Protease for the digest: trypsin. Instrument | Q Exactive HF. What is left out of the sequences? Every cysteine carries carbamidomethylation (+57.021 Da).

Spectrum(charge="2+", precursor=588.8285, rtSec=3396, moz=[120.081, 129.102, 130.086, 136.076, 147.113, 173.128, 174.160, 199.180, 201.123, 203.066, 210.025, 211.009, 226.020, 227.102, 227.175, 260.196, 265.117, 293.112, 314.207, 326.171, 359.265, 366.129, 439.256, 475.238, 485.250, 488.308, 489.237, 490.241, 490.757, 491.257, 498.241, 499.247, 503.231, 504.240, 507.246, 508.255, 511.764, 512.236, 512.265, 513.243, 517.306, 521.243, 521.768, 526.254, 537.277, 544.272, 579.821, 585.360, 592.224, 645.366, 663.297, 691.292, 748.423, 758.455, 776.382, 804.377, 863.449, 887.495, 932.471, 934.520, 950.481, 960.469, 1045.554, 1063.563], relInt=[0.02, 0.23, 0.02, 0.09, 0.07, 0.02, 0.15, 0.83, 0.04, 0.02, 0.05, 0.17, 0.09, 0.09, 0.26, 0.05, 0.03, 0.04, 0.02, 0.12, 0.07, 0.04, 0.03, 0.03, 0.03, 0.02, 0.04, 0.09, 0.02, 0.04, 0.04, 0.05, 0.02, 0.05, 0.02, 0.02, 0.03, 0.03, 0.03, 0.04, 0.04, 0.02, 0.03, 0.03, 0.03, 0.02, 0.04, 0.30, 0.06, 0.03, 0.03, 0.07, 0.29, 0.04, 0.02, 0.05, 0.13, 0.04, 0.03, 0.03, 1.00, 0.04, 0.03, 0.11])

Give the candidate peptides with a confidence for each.
LLSDYPEVLK (secure, 99%)

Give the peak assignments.
147.113  y1
260.196  y2
359.265  y3
488.308  y4
585.360  y5
748.423  y6
863.449  y7
950.481  y8
1063.563  y9
227.175  b2
314.207  b3
129.102  y1-H2O
130.086  y1-NH3
932.471  y8-H2O
1045.554  y9-H2O
199.180  a2
579.821  parent-H2O²⁺
173.128  internal LS-CO
201.123  internal LS
203.066  internal SD
227.102  internal PE
326.171  internal PEV
366.129  internal SDY
439.256  internal PEVL
489.237  internal YPEV
136.076  imm Y

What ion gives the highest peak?
Assignment for m/z 950.481: y8, i.e. the last 8 residues (SDYPEVLK), charge 1+.

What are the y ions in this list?
y1, y2, y3, y4, y5, y6, y7, y8 and y9.

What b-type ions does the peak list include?
b2 and b3.

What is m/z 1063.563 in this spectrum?
m/z 1063.563 = y9; the last 9 residues (LSDYPEVLK), charge 1+.